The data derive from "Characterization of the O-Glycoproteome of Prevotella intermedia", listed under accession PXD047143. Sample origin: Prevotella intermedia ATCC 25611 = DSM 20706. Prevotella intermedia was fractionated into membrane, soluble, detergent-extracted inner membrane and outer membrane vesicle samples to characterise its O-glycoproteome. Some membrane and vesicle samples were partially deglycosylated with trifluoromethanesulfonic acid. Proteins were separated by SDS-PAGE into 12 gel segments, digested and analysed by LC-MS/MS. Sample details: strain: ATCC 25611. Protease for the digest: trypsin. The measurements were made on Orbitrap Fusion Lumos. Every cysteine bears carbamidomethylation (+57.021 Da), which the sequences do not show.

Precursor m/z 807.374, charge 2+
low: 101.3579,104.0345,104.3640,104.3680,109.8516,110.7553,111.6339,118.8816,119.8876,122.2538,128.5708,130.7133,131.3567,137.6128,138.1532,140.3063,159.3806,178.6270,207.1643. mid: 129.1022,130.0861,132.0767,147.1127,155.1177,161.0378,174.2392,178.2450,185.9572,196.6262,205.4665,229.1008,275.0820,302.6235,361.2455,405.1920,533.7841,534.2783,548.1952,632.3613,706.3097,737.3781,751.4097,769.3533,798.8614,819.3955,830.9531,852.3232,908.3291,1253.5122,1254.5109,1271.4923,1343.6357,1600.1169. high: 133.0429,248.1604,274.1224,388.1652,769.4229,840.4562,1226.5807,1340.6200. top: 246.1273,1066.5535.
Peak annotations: 147.1127: y1 +K, 248.1604: y2 +T, 361.2455: y3 +L, 632.3613: y5 +E[+14.0157]Q, 769.4229: y6 +H, 840.4562: y7 +A, 1066.5535: y9 +PE, 533.7841: y9++, 1226.5807: y10 +C, 1340.6200: y11 +N, 274.1224: b2 +CI, 388.1652: b3 +N, 548.1952: b4 +C, 1253.5122: b10, 129.1022: y1-H2O, 130.0861: y1-NH3, 751.4097: y6-H2O, 133.0429: a1, 246.1273: a2, 798.8614: p-NH3++, 275.0820: internal NC, 1254.5109: b10 isotope
ID: CINCPEAHE[+14.0157]QLTK
Match probability: 0.90
PTMs: methylation on E9
Chemical formula: C66H108N20O23S2
Matched intensity: 68%
Bond coverage: 9 of 12